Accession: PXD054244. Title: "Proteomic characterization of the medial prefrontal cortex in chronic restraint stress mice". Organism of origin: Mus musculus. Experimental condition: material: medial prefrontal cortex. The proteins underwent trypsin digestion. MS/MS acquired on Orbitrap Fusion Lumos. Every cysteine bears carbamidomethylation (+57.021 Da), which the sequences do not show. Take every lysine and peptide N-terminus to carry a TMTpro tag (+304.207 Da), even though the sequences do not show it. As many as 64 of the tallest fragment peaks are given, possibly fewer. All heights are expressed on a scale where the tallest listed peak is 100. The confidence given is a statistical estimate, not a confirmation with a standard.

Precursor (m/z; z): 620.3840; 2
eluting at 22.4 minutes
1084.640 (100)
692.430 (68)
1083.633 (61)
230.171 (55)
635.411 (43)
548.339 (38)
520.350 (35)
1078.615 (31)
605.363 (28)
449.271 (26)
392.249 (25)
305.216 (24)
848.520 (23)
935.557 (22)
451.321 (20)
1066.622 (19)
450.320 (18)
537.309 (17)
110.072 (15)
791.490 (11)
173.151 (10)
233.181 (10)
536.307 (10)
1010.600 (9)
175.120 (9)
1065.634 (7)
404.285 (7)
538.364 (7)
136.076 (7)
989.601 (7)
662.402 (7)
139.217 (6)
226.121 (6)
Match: SGVGPSK [95%]
Formula: C42[13C]14H96N10[15N]4O16
Theoretical neutral mass: 1238.7480 Da
Cleavages seen: 5 of 6
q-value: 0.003
Protein match: Gamma-aminobutyric acid type B receptor subunit 2 (Gabbr2, Q80T41)
Protein positions: 346-352
Taxon: Mus musculus
Fragment matches: 451.321: y1 | 635.411: y3 | 692.430: y4 | 848.520: y6 | 392.249: b1 | 449.271: b2 | 548.339: b3 | 605.363: b4 | 520.350: a3 | 305.216: cleaved tag